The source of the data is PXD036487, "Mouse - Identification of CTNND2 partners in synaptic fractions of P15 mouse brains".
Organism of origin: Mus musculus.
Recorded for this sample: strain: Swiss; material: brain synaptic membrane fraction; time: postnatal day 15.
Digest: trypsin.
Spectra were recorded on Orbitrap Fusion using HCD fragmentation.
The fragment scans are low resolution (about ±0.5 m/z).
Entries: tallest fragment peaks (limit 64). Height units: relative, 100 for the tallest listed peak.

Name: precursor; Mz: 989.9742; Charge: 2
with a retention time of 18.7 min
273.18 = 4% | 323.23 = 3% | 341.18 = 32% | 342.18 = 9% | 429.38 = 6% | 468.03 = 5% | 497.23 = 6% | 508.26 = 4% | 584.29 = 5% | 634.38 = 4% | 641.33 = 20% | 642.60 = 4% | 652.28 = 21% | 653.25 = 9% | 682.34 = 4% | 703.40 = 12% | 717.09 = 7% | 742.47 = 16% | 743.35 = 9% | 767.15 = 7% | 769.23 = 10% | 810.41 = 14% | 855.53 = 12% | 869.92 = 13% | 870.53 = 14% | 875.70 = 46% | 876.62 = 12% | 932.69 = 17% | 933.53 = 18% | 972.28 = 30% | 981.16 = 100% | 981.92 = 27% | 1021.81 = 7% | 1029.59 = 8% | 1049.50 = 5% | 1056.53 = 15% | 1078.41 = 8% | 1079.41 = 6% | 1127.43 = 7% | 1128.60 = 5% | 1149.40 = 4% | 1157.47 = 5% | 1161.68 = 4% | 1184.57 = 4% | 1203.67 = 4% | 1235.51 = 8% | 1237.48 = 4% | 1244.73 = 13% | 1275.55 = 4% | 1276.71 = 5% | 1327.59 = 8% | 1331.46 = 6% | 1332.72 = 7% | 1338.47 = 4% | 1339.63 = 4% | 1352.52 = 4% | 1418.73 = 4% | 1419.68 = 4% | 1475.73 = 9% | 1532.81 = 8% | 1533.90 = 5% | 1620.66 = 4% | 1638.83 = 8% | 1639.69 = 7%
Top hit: GGGTSSGGSSSTNSLTGSRPPK (confidence 0.99)
Formula: C77H131N27O34
Calculated mass: 1977.9352 Da
Share of listed intensity explained: 44%
Organism: Mus musculus
Neutral mass: 1977.934 Da
Order taken from the database: G1-T4, S11-T12, N13-S14, P20-K22
Interpreted peaks:
- prec-H2O(2+), 981.16
- y3, 341.18
- y6, 641.33
- y7, 742.47
- y10, 1056.53
- y17(2+), 810.41
- y12, 1244.73
- y8, 855.53
- y7 isotope, 743.35
- y15, 1475.73
- y16, 1532.81
- b19, 1638.83
- b19 isotope, 1639.69
- y4, 497.23
- y5, 584.29
- y16 isotope, 1533.90
- b19-H2O, 1620.66
- y14, 1418.73
- b4, 273.18
- y14 isotope, 1419.68
- b16, 1338.47
- b15, 1237.48
- b16 isotope, 1339.63
- y3-H2O, 323.23